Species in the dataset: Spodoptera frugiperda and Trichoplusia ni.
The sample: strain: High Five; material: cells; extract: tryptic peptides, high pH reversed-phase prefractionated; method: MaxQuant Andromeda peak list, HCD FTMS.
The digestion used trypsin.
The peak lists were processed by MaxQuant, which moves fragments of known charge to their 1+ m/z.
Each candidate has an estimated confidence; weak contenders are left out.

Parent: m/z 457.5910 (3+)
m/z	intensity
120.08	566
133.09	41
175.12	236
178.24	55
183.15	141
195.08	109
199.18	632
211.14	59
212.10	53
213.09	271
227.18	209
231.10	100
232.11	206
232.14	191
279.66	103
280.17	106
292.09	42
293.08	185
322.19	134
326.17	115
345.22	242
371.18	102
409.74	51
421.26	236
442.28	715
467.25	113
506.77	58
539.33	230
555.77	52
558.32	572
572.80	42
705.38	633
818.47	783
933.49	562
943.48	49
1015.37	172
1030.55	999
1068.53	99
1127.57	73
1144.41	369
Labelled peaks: y1 +R at 175.12, y2 +F at 322.19, y3 +V at 421.26, y4 +H at 558.32, y4²⁺ at 279.66, y5 +F at 705.38, y6 +L at 818.47, y6²⁺ at 409.74, y7 +D at 933.49, y7²⁺ at 467.25, y8 +P at 1030.55, y9²⁺ +N at 572.80, b2 +LL at 227.18, y8-H2O²⁺ at 506.77, y9-NH3 at 1127.57, a2 at 199.18, NP internal at 212.10, PD internal at 213.09, PDL internal at 326.17, imm F at 120.08
Interpretation: LLNPDLFHVFR, very high
Modifications: none | Chemical formula: C66H99N17O15 | Error: +0.4 ppm | Share of listed intensity explained: 66% | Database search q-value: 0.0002 | Protein match: Uncharacterized protein LOC113503406 isoform X1 (LOC113503406, A0A7E5WK35) | Protein positions: 9-19 | Neutral mass: 1369.751 Da